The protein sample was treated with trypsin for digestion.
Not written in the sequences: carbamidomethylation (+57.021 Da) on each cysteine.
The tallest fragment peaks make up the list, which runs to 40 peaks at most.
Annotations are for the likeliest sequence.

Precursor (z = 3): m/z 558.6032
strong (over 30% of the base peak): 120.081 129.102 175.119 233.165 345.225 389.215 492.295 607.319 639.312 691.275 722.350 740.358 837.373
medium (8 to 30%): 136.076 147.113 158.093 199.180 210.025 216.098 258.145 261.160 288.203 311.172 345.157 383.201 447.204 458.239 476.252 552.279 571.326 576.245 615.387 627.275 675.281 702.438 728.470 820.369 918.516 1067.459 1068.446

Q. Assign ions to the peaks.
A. 120.081 [imm F], 129.102 [y1-H2O], 136.076 [imm Y], 147.113 [y1], 216.098 [internal NT], 233.165 [a2], 258.145 [y2-NH3], 261.160 [b2], 389.215 [y3], 458.239 [b4-H2O], 476.252 [b4], 552.279 [y4], 571.326 [b5-H2O], 639.312 [y5], 722.350 [y6-H2O], 740.358 [y6], 1067.459 [y9-H2O], 1068.446 [y9-NH3]

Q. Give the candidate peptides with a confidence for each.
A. IFNTICNATSYNQK
Match probability: 0.99
Probable second peptide in the scan: KGNM[+15.9949]EDM[+15.9949]DDDFGLR [z=3] - 175.119 [y1], 288.203 [y2], 345.225 [y3], 447.204 [b4], 492.295 [y4], 576.245 [b5], 607.319 [y5], 691.275 [b6], 837.373 [y7]